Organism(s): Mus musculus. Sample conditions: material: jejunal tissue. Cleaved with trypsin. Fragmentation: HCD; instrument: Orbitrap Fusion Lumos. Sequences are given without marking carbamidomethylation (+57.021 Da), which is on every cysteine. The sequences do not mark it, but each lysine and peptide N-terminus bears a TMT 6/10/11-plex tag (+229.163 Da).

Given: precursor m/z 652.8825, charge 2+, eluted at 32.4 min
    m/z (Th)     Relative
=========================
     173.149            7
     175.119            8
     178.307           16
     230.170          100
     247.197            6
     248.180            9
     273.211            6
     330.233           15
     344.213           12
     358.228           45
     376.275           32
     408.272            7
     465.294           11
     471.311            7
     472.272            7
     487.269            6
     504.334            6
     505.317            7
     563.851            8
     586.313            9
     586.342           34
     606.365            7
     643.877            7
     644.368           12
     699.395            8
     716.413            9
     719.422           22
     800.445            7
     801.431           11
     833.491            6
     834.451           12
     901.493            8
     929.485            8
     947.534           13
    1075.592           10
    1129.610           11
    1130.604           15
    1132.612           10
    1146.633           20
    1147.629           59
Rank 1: NQNLTEK
Probability: 95%
Modifications: only the fixed ones; Chemical formula: C50[13C]8H99N13[15N]2O18; Protein's organism: Mus musculus; Neutral mass: 1303.750 Da; Order not fixed by the main ion series: none
Peak assignments: whole tag at 230.170; b1+ at 344.213; y1+ at 376.275; b2+ at 472.272; y2+ at 505.317; b3+ at 586.313; y3+ at 606.365; precursor-H2O++ at 643.877; precursor-NH3++ at 644.368; b4+ at 699.395; b5+ at 800.445; y5+ at 833.491; a6+ at 901.493; b6+ at 929.485